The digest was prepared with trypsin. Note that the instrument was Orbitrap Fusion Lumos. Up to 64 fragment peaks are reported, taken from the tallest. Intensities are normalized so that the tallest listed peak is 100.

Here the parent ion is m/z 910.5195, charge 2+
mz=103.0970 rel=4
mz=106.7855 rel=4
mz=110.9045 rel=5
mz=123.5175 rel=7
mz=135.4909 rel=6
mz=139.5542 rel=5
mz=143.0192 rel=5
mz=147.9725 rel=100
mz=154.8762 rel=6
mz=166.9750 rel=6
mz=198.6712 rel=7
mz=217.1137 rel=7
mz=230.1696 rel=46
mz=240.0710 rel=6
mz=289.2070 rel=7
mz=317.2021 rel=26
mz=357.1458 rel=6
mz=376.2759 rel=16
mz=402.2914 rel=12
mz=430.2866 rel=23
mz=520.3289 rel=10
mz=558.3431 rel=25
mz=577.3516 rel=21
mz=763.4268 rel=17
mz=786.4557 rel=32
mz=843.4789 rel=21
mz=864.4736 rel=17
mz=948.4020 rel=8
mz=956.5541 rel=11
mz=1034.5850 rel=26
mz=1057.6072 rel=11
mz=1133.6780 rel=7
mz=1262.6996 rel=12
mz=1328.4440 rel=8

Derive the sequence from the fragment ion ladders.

With m/z 910.5195 and charge 2+, the precursor has a neutral mass of 1819.024 Da.

y series | from C-terminus | start H2O + H+ (19.018):
y1 376.2759: +357.2581 = K(+229.16)
y3 520.3289: +144.0530 = tentatively G + S, order unknown
y4 577.3516: +57.0227 = G
y5 763.4268: +186.0752 = W
y6 864.4736: +101.0468 = T
y8 1034.5850: +170.1114 = tentatively A + V, or G + L/I, order unknown
y10 1262.6996: +228.1146 = tentatively D + L/I, or E + V, order unknown
Taking the last y ion from MH+ leaves 557.33 = a gap, not read here

Stepping through the b ions from the N-terminus, beginning from a proton (1.007):
b1 317.2021: +316.1948 = S with the terminal +229.16
b2 430.2866: +113.0845 = L/I
b3 558.3431: +128.0565 = Q
b5 786.4557: +228.1126 = tentatively D + L/I, or E + V, or M + P, order unknown
b6 843.4789: +57.0232 = G
b7 956.5541: +113.0752 = L/I
b8 1057.6072: +101.0531 = T

That gives [TMT6plex]-SLQ[gap 228.1126]GLTWG[gap 144.0530]K[TMT6plex]; these steps do not settle the rest. Mass does not tell L from I, so L stands for either.

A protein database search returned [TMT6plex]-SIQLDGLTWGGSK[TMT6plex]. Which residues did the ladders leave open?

228.1126 Da is LD, whose residues add up to 228.111.
144.0530 Da is GS, whose residues add up to 144.053.
Its calculated mass is 1819.025 Da, and the precursor gives 1819.024.

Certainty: almost certain
Fragment matches: 230.1696 (tag ion), 289.2070 (a1), 317.2021 (b1), 376.2759 (y1), 402.2914 (a2), 430.2866 (b2), 520.3289 (y3), 558.3431 (b3), 577.3516 (y4), 763.4268 (y5), 786.4557 (b5), 843.4789 (b6), 864.4736 (y6), 956.5541 (b7), 1034.5850 (y8), 1057.6072 (b8), 1262.6996 (y10)